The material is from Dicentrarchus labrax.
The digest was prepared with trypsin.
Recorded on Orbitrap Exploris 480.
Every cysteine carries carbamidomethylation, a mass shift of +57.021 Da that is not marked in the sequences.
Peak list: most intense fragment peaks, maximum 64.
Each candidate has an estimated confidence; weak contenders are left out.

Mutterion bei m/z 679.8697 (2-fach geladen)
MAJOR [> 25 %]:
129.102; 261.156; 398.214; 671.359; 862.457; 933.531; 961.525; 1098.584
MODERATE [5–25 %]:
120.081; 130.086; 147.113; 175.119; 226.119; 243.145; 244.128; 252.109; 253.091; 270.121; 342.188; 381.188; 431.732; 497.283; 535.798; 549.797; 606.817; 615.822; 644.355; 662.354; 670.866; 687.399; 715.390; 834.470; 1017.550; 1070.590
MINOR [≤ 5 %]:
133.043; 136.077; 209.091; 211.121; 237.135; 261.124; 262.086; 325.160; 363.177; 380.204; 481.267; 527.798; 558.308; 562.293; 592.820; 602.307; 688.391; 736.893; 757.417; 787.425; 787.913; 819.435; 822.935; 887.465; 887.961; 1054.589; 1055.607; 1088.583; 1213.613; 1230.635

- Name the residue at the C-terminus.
  Lysine, i.e. K.

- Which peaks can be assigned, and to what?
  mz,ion
120.081,imm F
129.102,y1-H2O
130.086,y1-NH3
136.077,imm Y
147.113,y1
237.135,int. VH
243.145,y2-H2O
244.128,y2-NH3
252.109,int. HN
261.124,int. PY
261.156,y2
325.160,b4-NH3
342.188,b4
380.204,y3-H2O
381.188,y3-NH3
398.214,y3
431.732,b8 2+
481.267,b9 2+
497.283,y4
549.797,b10 2+
602.307,b6
606.817,b11 2+
644.355,y5
670.866,precursor-H2O 2+
671.359,precursor-NH3 2+
687.399,a7
715.390,b7
862.457,b8
933.531,a9
961.525,b9
1017.550,y8
1070.590,a10
1098.584,b10

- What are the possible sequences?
  GGARPYIFVHNK, 99%

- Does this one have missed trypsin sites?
  No missed cleavages.

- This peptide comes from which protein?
  Alpha-2-macroglobulin (LOC127362918, A0A8P4G962), residues 1097 to 1108.

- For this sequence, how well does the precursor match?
  Referenced to the computed m/z of 679.8700, the error is -0.5 ppm.